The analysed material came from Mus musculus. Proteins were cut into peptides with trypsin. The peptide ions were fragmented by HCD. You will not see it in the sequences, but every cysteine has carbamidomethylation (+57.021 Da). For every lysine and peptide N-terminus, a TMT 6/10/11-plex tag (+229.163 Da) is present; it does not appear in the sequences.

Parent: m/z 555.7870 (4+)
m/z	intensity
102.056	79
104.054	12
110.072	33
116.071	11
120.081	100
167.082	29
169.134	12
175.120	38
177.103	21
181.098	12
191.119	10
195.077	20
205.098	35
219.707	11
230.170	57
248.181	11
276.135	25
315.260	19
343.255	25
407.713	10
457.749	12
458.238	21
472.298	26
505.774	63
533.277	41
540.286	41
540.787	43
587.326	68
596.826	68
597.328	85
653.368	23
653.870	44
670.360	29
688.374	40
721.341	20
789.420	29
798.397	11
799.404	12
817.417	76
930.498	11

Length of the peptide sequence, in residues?
17 residues long.

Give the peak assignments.
- 175.120: y1 +R
- 181.098: y3 2+ +GE
- 458.238: y4 +P
- 407.713: y7 2+ +AER
- 505.774: y9 2+ +PV
- 343.255: b1 +I
- 472.298: b2 +E
- 587.326: b3 +D
- 688.374: b4 +T
- 817.417: b5 +E
- 930.498: b6 +I
- 540.286: y10-H3PO4 2+
- 596.826: y11-H3PO4 2+
- 653.368: y12-H3PO4 2+
- 670.360: b4-H2O
- 799.404: b5-H2O
- 315.260: a1
- 789.420: a5
- 102.056: immonium E
- 230.170: whole tag
- 540.787: y10-H3PO4 2+ M+1
- 597.328: y11-H3PO4 2+ M+1

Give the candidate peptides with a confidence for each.
IEDTEIIS[Phospho]PVAERPGER 99%

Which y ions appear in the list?
y1, y3, y4, y7 and y9.

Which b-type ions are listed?
b1, b2, b3, b4, b5 and b6.

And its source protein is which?
Leukemia inhibitory factor receptor (Lifr, P42703), residues 915 to 931.